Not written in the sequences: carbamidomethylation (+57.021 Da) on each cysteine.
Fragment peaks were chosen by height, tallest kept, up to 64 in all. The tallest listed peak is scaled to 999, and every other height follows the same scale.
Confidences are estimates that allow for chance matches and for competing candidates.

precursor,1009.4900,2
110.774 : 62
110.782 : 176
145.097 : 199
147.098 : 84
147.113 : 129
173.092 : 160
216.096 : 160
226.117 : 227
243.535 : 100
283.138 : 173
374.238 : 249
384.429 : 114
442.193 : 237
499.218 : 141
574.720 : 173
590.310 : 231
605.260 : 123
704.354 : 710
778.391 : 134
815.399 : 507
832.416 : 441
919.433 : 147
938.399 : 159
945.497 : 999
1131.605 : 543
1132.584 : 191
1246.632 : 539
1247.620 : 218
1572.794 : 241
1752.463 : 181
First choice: TASQGPQTDSVIQNSENIK isolated at M+1
Estimated probability: 90%
Close rivals: -
Monoisotopic mass: 2015.9760 Da
Share of listed intensity explained: 76%
Protein match: Rho guanine nucleotide exchange factor 12 (ARHGEF12, Q9NZN5)
Taxon: Homo sapiens
Observed mass: 2016.965 Da (M+1 peak)
What each peak is:
110.774 : 62 [?]
110.782 : 176 [?]
145.097 : 199 [a2]
147.098 : 84 [?]
147.113 : 129 [y1]
173.092 : 160 [b2]
216.096 : 160 [internal SQ]
226.117 : 227 [internal PQ]
243.535 : 100 [?]
283.138 : 173 [internal QGP]
374.238 : 249 [y3]
384.429 : 114 [?]
442.193 : 237 [internal PQTD]
499.218 : 141 [?]
574.720 : 173 [?]
590.310 : 231 [y5]
605.260 : 123 [?]
704.354 : 710 [y6]
778.391 : 134 [y14-NH3²⁺]
815.399 : 507 [y15²⁺]
832.416 : 441 [y7]
919.433 : 147 [?]
938.399 : 159 [?]
945.497 : 999 [y8]
1131.605 : 543 [y10]
1132.584 : 191 [?]
1246.632 : 539 [y11]
1247.620 : 218 [?]
1572.794 : 241 [y14]
1752.463 : 181 [?]

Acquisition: Material from Homo sapiens was analysed. Proteins were proteolysed with trypsin. Which fragmentation method? HCD.